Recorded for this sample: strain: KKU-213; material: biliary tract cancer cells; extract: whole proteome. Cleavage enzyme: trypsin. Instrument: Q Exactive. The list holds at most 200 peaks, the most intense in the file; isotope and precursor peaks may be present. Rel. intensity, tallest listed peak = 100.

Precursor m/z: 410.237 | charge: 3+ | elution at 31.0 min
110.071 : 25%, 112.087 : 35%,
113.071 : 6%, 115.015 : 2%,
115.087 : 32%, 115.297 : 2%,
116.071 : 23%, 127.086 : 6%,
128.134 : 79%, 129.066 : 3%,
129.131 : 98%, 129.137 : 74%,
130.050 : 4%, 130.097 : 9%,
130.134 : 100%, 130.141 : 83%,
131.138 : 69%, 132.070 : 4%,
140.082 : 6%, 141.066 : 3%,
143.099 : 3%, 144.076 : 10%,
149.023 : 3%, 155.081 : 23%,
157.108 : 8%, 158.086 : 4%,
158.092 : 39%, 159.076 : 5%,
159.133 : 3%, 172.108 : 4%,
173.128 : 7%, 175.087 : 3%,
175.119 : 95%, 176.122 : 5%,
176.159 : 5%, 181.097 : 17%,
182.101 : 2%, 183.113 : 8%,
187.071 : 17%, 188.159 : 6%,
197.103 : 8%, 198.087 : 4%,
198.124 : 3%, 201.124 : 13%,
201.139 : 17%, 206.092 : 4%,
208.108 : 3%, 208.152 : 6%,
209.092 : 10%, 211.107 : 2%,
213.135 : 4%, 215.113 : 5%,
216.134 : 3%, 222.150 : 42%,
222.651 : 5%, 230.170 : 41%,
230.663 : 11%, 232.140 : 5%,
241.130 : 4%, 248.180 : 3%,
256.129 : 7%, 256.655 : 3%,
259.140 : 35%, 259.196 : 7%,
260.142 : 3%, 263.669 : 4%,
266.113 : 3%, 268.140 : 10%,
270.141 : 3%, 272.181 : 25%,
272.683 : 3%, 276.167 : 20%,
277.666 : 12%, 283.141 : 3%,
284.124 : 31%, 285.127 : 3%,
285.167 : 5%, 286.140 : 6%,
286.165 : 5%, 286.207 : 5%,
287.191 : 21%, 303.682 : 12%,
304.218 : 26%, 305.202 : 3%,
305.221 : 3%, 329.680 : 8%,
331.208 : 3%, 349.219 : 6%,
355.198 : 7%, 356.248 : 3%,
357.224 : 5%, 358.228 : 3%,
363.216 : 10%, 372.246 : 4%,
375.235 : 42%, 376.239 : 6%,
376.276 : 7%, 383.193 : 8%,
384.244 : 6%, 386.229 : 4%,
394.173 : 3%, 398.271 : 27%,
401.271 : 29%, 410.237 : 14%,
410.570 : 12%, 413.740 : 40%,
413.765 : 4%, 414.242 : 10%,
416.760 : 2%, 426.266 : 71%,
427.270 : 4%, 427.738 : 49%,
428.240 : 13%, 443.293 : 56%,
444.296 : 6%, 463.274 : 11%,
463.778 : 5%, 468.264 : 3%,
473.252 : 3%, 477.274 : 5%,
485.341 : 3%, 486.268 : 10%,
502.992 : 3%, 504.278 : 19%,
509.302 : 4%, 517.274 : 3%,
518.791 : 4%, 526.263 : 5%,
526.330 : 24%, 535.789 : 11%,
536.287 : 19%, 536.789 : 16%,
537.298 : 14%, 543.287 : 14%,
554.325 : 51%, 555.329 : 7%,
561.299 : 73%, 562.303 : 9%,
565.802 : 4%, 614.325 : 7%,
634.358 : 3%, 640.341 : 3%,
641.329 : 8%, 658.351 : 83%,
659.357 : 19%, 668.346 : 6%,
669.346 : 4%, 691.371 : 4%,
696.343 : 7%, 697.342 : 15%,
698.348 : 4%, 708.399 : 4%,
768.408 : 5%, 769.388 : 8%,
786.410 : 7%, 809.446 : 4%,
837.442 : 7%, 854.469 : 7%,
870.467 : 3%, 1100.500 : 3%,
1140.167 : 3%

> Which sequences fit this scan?
[TMT6plex]-GRQPGEVTR [very strong]

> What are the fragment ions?
mz,ion
112.087,R-NH3 immonium
127.086,internal PG-CO
128.134,reporter
129.131,reporter
129.137,reporter
130.134,reporter
130.141,reporter
131.138,reporter
155.081,internal PG
157.108,y1-H2O
158.092,y1-NH3
159.076,internal GE-CO
173.128,internal VT-CO
175.119,y1
176.122,y1 M+1
183.113,internal VT-H2O
187.071,internal GE
201.124,internal VT
222.150,b2++
222.651,b2++ M+1
230.170,intact tag
259.140,y2-NH3
259.196,a1
260.142,y2-NH3 M+1
266.113,internal PGE-H2O
276.167,y2
277.666,b3-NH3++
283.141,internal QPG
284.124,internal PGE
285.127,internal PGE M+1
285.167,internal RQ
286.140,internal GEV
287.191,b1
329.680,y6++
357.224,y3-H2O
363.216,b5++
375.235,y3
376.239,y3 M+1
383.193,internal PGEV
410.237,parent+++
410.570,parent+++ M+1
426.266,b2-NH3
427.270,b2-NH3 M+1
427.738,b6++
428.240,b6++ M+1
443.293,b2
444.296,b2 M+1
468.264,b7-H2O++
477.274,b7++
486.268,y4-H2O
504.278,y4
518.791,b8-H2O++
543.287,y5-H2O
554.325,b3-NH3
555.329,b3-NH3 M+1
561.299,y5
562.303,y5 M+1
640.341,y6-H2O
641.329,y6-NH3
658.351,y6
659.357,y6 M+1
708.399,b5-NH3
769.388,y7-NH3
786.410,y7
837.442,b6-NH3
854.469,b6